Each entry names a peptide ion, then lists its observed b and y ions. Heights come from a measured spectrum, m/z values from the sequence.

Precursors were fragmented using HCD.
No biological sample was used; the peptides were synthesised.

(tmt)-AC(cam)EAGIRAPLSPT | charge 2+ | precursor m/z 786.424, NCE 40
  peak(718.339, 999) "b5"
  peak(217.118, 959) "y2"
  peak(494.266, 649) "b7++"
  peak(590.281, 480) "b3"
  peak(301.207, 450) "b1"
  peak(831.423, 420) "b6"
  peak(661.318, 400) "b4"
  peak(982.568, 360) "y10"
  peak(1271.641, 270) "y12"
  peak(461.238, 260) "b2"
  peak(304.150, 240) "y3"
  peak(678.369, 170) "b11++"
  peak(634.853, 150) "b10++"
  peak(1111.611, 140) "y11"
  peak(911.531, 120) "y9"
  peak(1355.730, 120) "b11"
  peak(529.784, 100) "b8++"
  peak(578.311, 100) "b9++"
  peak(514.287, 90) "y5"
  peak(987.524, 90) "b7"
  peak(726.895, 60) "b12++"
  peak(585.324, 40) "y6"
  peak(1268.698, 40) "b10"
  peak(120.066, 30) "y1"
  peak(854.509, 30) "y8"
  peak(1058.561, 30) "b8"
  peak(1155.614, 30) "b9"

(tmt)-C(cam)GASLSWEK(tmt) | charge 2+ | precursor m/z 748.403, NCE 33
  peak(376.276, 999) "y1"
  peak(505.318, 669) "y2"
  peak(778.430, 539) "y4"
  peak(390.201, 500) "b1"
  peak(605.291, 440) "b4"
  peak(805.408, 380) "b6"
  peak(718.376, 360) "b5"
  peak(518.259, 350) "b3"
  peak(691.398, 340) "y3"
  peak(1120.529, 260) "b8"
  peak(978.546, 250) "y6"
  peak(1106.604, 230) "y8"
  peak(447.222, 180) "b2"
  peak(891.514, 150) "y5"
  peak(991.487, 130) "b7"
  peak(1049.583, 40) "y7"

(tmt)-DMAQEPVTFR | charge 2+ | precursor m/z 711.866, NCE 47
  peak(345.197, 999) "b1"
  peak(175.119, 699) "y1"
  peak(547.275, 509) "b3"
  peak(476.238, 490) "b2"
  peak(675.333, 370) "b4"
  peak(619.356, 240) "y5"
  peak(804.376, 220) "b5"
  peak(322.187, 150) "y2"
  peak(423.235, 70) "y3"
  peak(1078.535, 40) "y9"
  peak(522.303, 20) "y4"
  peak(901.429, 20) "b6"
  peak(748.399, 10) "y6"
  peak(947.495, 10) "y8"

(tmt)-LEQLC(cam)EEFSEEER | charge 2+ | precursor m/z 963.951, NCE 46
  peak(175.119, 999) "y1"
  peak(472.297, 919) "b2"
  peak(600.355, 859) "b3"
  peak(343.254, 669) "b1"
  peak(304.162, 599) "y2"
  peak(713.440, 330) "b4"
  peak(433.204, 190) "y3"
  peak(873.470, 140) "b5"
  peak(796.347, 120) "y6"
  peak(1002.513, 110) "b6"
  peak(649.279, 80) "y5"
  peak(562.247, 60) "y4"
  peak(925.390, 60) "y7"
  peak(1131.555, 60) "b7"
  peak(1054.432, 20) "y8"
  peak(1214.463, 20) "y9"
  peak(1327.547, 10) "y10"

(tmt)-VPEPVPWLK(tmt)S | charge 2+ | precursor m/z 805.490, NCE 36
  peak(329.239, 999) "b1"
  peak(859.524, 829) "y5"
  peak(1281.740, 430) "y9"
  peak(1055.645, 260) "y7"
  peak(555.334, 170) "b3"
  peak(463.308, 140) "y2"
  peak(751.455, 130) "b5"
  peak(430.266, 120) "y5++"
  peak(576.392, 120) "y3"
  peak(752.968, 70) "b9++"
  peak(762.471, 50) "y4"
  peak(528.326, 30) "y7++"
  peak(958.592, 30) "y6"
  peak(1034.587, 30) "b7"
  peak(426.291, 20) "b2"
  peak(641.374, 20) "y9++"
  peak(652.387, 20) "b4"
  peak(1147.671, 20) "b8"

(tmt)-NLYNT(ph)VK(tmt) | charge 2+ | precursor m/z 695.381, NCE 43
  peak(376.276, 999) "y1"
  peak(344.213, 769) "b1"
  peak(457.297, 430) "b2"
  peak(475.344, 290) "y2"
  peak(734.403, 220) "b4"
  peak(620.361, 210) "b3"

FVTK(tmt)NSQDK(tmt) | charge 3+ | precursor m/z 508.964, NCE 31
  peak(639.875, 999) "y7++"
  peak(491.303, 609) "y2"
  peak(619.361, 480) "y3"
  peak(376.276, 420) "y1"
  peak(247.144, 330) "b2"
  peak(589.351, 270) "y6++"
  peak(706.393, 270) "y4"
  peak(820.436, 260) "y5"
  peak(705.450, 80) "b4"
  peak(453.766, 70) "b6++"
  peak(689.409, 70) "y8++"
  peak(819.493, 70) "b5"
  peak(348.192, 60) "b3"
  peak(353.228, 40) "b4++"
  peak(310.184, 30) "y3++"
  peak(410.250, 30) "b5++"
  peak(353.700, 20) "y4++"
  peak(906.525, 20) "b6"

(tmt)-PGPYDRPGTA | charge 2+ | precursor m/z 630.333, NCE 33
  peak(458.248, 999) "b6++"
  peak(501.278, 210) "y5"
  peak(759.387, 170) "b5"
  peak(345.177, 150) "y4"
  peak(384.244, 90) "b2"
  peak(585.809, 90) "b9++"
  peak(876.421, 50) "y8"
  peak(915.489, 50) "b6"
  peak(191.103, 40) "y2"
  peak(644.361, 40) "b4"
  peak(933.442, 40) "y9"
  peak(535.285, 30) "b8++"
  peak(616.305, 10) "y6"

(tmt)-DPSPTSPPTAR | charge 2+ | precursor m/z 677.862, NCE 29
  peak(345.197, 999) "b1"
  peak(1010.527, 579) "y10"
  peak(814.414, 150) "b6"
  peak(175.119, 140) "y1"
  peak(529.282, 100) "b3"
  peak(541.309, 100) "y5"
  peak(826.442, 80) "y8"
  peak(727.382, 40) "b5"
  peak(413.725, 30) "y8++"
  peak(628.341, 30) "y6"
  peak(1180.605, 30) "b10"
  peak(246.156, 20) "y2"
  peak(505.767, 20) "y10++"
  peak(913.474, 20) "y9"
  peak(442.250, 10) "b2"
  peak(729.389, 10) "y7"
  peak(1109.568, 10) "b9"

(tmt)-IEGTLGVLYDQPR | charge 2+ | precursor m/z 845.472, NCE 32
  peak(400.230, 999) "y3"
  peak(1290.714, 430) "b10"
  peak(343.254, 300) "b1"
  peak(472.297, 290) "b2"
  peak(899.540, 260) "b7"
  peak(1347.690, 230) "y12"
  peak(1218.648, 190) "y11"
  peak(800.472, 180) "b6"
  peak(1012.624, 170) "b8"
  peak(272.172, 160) "y2"
  peak(743.450, 150) "b5"
  peak(947.495, 150) "y8"
  peak(630.366, 140) "b4"
  peak(175.119, 100) "y1"
  peak(791.405, 80) "y6"
  peak(1418.773, 80) "b11"
  peak(1060.579, 70) "y9"
  peak(529.318, 60) "b3"
  peak(678.321, 50) "y5"
  peak(1175.687, 50) "b9"
  peak(515.257, 40) "y4"
  peak(1161.626, 40) "y10"
  peak(890.473, 30) "y7"
  peak(1515.826, 20) "b12"

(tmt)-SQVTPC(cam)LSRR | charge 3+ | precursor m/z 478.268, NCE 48
  peak(445.261, 999) "b2"
  peak(175.119, 470) "y1"
  peak(317.202, 330) "b1"
  peak(544.329, 200) "b3"
  peak(394.713, 70) "y6++"
  peak(645.377, 50) "b4"
  peak(266.172, 20) "y4++"
  peak(788.420, 20) "y6"
  peak(331.220, 10) "y2"
  peak(346.187, 10) "y5++"
  peak(531.336, 10) "y4"
  peak(691.367, 10) "y5"

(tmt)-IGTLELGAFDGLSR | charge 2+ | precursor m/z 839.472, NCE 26
  peak(432.257, 999) "y4"
  peak(1246.688, 609) "b10"
  peak(343.254, 260) "b1"
  peak(1335.690, 230) "y13"
  peak(743.450, 180) "b5"
  peak(822.410, 150) "y8"
  peak(935.495, 150) "y9"
  peak(856.534, 140) "b6"
  peak(175.119, 100) "y1"
  peak(614.407, 90) "b4"
  peak(984.593, 90) "b8"
  peak(501.323, 80) "b3"
  peak(1064.537, 80) "y10"
  peak(400.276, 50) "b2"
  peak(913.556, 50) "b7"
  peak(1177.621, 50) "y11"
  peak(1131.661, 40) "b9"
  peak(1278.669, 40) "y12"
  peak(1503.826, 40) "b13"
  peak(547.283, 30) "y5"
  peak(694.352, 30) "y6"
  peak(765.389, 30) "y7"
  peak(1416.794, 30) "b12"
  peak(262.151, 20) "y2"

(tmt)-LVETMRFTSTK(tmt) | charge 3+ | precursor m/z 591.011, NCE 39
  peak(564.355, 999) "y3"
  peak(571.365, 869) "b3"
  peak(376.276, 779) "y1"
  peak(672.413, 769) "b4"
  peak(665.403, 739) "y4"
  peak(343.254, 719) "b1"
  peak(600.834, 669) "y8++"
  peak(812.472, 659) "y5"
  peak(714.890, 619) "y10++"
  peak(480.281, 599) "b6++"
  peak(442.323, 509) "b2"
  peak(477.323, 509) "y2"
  peak(803.453, 220) "b5"
  peak(550.310, 150) "y7++"
  peak(484.790, 80) "y6++"
  peak(698.379, 70) "b10++"
  peak(553.815, 50) "b7++"
  peak(604.339, 50) "b8++"
  peak(647.855, 50) "b9++"